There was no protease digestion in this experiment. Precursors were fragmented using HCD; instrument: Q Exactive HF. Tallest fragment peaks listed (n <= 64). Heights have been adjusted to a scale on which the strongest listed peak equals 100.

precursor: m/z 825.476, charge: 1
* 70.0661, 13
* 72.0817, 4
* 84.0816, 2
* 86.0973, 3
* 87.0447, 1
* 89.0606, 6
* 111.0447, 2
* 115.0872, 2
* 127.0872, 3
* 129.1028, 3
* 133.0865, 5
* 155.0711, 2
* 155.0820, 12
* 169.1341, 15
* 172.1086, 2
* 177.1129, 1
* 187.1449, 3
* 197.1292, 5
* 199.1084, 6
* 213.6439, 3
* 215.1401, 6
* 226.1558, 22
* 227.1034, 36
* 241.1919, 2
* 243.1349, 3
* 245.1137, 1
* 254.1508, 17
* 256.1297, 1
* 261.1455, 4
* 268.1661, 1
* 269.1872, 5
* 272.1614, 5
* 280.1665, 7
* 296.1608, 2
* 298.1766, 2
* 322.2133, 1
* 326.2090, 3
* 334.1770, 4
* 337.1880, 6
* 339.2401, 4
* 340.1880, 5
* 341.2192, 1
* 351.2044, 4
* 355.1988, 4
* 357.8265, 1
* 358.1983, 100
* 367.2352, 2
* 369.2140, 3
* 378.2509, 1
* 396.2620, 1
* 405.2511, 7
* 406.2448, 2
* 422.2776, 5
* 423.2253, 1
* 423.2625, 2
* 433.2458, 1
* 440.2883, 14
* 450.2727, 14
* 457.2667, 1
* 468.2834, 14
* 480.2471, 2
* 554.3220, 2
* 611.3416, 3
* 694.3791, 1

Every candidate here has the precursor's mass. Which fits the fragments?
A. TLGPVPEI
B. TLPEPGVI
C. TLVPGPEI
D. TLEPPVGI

A fits best.

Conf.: 0.99
Peak labels:
| m/z | ion |
|---|---|
| 70.07 | Imm-P |
| 72.08 | Imm-V |
| 86.10 | Imm-L/I |
| 127.09 | int GP-28 |
| 155.08 | int GP |
| 169.13 | int PV-28 |
| 187.14 | a(2) |
| 197.13 | int PV |
| 199.11 | int PE-28 |
| 215.14 | b(2) |
| 227.10 | int PE |
| 243.13 | y(2)-18 |
| 254.15 | int GPV |
| 261.15 | y(2) |
| 268.17 | int LGP |
| 272.16 | b(3) |
| 340.19 | y(3)-18 |
| 341.22 | a(4) |
| 351.20 | b(4)-18 |
| 358.20 | y(3) |
| 367.24 | int LGPV |
| 369.21 | b(4) |
| 423.23 | int PVPE |
| 440.29 | a(5) |
| 450.27 | b(5)-18 |
| 457.27 | y(4) |
| 468.28 | b(5) |
| 554.32 | y(5) |
| 611.34 | y(6) |
| 694.38 | b(7) |